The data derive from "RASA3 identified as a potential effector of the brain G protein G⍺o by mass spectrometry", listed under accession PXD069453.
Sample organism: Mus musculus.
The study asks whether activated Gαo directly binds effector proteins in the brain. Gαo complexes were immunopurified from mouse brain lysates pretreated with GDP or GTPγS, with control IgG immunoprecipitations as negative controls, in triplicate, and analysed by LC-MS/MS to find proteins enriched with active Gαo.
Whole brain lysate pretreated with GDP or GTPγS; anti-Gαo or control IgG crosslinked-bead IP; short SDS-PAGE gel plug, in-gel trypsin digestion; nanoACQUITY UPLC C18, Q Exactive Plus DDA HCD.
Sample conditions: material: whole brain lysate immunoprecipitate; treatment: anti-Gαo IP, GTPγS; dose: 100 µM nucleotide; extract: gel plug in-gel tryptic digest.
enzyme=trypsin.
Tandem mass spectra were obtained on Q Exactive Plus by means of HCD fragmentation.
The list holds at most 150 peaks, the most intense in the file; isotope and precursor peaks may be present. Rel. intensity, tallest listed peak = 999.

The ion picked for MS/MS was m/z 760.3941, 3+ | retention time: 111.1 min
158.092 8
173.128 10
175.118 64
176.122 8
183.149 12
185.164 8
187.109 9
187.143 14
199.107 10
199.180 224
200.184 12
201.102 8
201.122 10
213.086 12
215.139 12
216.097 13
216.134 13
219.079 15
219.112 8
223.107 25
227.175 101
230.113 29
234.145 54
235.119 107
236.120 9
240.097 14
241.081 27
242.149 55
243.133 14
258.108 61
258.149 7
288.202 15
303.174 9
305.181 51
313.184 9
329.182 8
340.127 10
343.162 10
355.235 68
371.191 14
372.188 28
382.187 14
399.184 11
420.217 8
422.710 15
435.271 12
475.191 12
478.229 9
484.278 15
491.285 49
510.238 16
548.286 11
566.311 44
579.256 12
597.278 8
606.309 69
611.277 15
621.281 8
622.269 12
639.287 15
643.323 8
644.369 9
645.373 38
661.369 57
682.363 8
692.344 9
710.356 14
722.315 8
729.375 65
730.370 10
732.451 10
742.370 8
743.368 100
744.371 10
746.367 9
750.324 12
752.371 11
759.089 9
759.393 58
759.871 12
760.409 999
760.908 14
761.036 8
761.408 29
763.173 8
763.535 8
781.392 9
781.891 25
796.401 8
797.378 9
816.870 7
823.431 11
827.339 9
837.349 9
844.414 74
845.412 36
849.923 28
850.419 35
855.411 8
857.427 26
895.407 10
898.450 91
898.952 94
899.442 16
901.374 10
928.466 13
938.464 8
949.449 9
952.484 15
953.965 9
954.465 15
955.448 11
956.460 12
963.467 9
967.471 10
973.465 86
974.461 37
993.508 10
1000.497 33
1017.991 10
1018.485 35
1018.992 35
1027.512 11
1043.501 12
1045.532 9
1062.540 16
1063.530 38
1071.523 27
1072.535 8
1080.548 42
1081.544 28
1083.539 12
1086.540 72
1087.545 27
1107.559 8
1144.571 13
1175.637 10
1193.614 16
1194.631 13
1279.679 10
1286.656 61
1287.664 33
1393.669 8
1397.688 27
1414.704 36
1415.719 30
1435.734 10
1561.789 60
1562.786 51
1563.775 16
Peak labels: 199.180 = a2+; 235.119 = internal PH; 227.175 = b2+; 743.368 = y7+; 898.952 = y16++ M+1; 898.450 = y16++; 973.465 = y9+; 844.414 = y8+; 1086.540 = y10+; 606.309 = y6+; 355.235 = b3+; 258.108 = internal QE; 1286.656 = y12+; 1561.789 = y14+; 242.149 = internal LQ; 234.145 = y2+; 1562.786 = y14+ M+1; 305.181 = y3+; 491.285 = y5+; 1080.548 = b9+; 1063.530 = b9-NH3+; 974.461 = y9+ M+1; 1414.704 = y13+; 845.412 = y8+ M+1; 1018.485 = y18-NH3++; 850.419 = y15++ M+1; 1018.992 = y18-NH3++ M+1; 1287.664 = y12+ M+1; 1415.719 = y13+ M+1; 230.113 = internal QE-CO; 1081.544 = b9+ M+1; 372.188 = y7++; 849.923 = y15++; 1087.545 = y10+ M+1; 1397.688 = y13-NH3+; 1193.614 = b10+; 1062.540 = b9-H2O+; 954.465 = y17-NH3++; 484.278 = b4+; 422.710 = y8++; 240.097 = internal QE-H2O; 382.187 = internal PHF; 710.356 = internal PHFQSL; 371.191 = internal LQE; 243.133 = internal LE; 216.134 = y2-H2O+; 216.097 = internal QS; 200.184 = a2+ M+1; 215.139 = internal LE-CO; 1083.539 = y19++; 955.448 = y9-H2O+; 173.128 = internal SL-CO; 1017.991 = y18-H2O++; 993.508 = b8+; 1435.734 = b12+; 744.371 = y7+ M+1; 1175.637 = b10-H2O+; 340.127 = internal HDS; 201.122 = internal SL; 187.109 = internal SV; 236.120 = internal PH M+1; 953.965 = y17-H2O++; 781.392 = y14++; 478.229 = y9-H2O++; 938.464 = b16++; 329.182 = internal QSL; 597.278 = internal PHFQS
Proposed peptides:
1. ILQEPHFQSLLETHDSVASK - confident, 99%
Precursor mass error: +0.5 ppm | Bond coverage: 18 of 19 | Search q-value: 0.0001 | Protein match: MAGUK p55 subfamily member 2 (Mpp2, Q9WV34) | Residues: 94-113 | Protein's organism: Mus musculus | Precursor neutral mass: 2278.160 Da